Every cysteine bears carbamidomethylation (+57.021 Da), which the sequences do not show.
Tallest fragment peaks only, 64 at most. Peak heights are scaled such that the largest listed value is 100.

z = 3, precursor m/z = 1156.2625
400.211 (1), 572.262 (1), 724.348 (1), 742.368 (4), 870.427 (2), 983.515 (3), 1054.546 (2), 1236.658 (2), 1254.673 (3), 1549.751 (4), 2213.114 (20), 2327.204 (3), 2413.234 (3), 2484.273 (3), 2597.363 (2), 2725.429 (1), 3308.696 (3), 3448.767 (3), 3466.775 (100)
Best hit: SAQLGDAVQLASLPPAGDILPNKTPCYITGWGR 90%
Theoretical neutral mass: 3465.7715 Da; Mass error: -1.7 ppm; Matched intensity: 96%; Cleavages seen: 8 of 32; Organism: Homo sapiens; Neutral mass: 3465.766 Da
Fragment annotation:
400.211 1 y3-H2O
572.262 1 b6
724.348 1 unassigned
742.368 4 b8
870.427 2 b9
983.515 3 b10
1054.546 2 b11
1236.658 2 b13-H2O
1254.673 3 b13
1549.751 4 y13
2213.114 20 y20
2327.204 3 unassigned
2413.234 3 y22
2484.273 3 y23
2597.363 2 y24
2725.429 1 y25
3308.696 3 y31
3448.767 3 unassigned
3466.775 100 prec

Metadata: Cleavage enzyme: trypsin.